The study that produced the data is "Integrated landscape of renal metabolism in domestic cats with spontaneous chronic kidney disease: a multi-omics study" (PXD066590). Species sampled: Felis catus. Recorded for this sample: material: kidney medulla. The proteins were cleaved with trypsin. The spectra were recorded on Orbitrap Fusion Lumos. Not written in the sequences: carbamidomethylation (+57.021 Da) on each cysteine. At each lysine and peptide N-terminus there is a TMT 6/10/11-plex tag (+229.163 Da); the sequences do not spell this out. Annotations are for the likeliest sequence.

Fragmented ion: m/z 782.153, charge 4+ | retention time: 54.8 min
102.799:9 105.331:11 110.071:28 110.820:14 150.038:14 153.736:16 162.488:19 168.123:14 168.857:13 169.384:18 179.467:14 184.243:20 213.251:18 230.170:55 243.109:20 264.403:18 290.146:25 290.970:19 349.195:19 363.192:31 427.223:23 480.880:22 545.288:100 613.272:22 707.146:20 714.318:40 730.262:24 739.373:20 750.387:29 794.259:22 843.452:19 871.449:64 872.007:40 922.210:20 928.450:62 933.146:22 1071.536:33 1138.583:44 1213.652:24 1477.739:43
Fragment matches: 290.146 y2 +DR | 613.272 y5 +AHD | 714.318 y6 +T | 928.450 y8 +TI | 1138.583 y10 +PL | 1477.739 y13 +PNQ | 739.373 y13^2 | 1071.536 y19^2 | 545.288 b4 | 871.449 b7 +PTQ | 843.452 a7 | 243.109 NQ internal | 110.071 immonium H | 230.170 cleaved tag
Top hit: GNSGPTQINQVVSHPNQPLTITAHDDR (0.90)
Formula: C129[13C]4H214N41[15N]O45 | Calculated monoisotopic mass: 3124.5853 Da | Share of listed intensity explained: 53% | From protein: Striatin 4 (STRN4, A0ABI8AGN9) | Location: 782-808 | Species: Felis catus | Measured neutral mass: 3124.583 Da | Order not shown by the fragments: G1-G4, P5-Q7, N9-H14, P15-Q17, P18-L19, T20-I21, A23-D25, D26-R27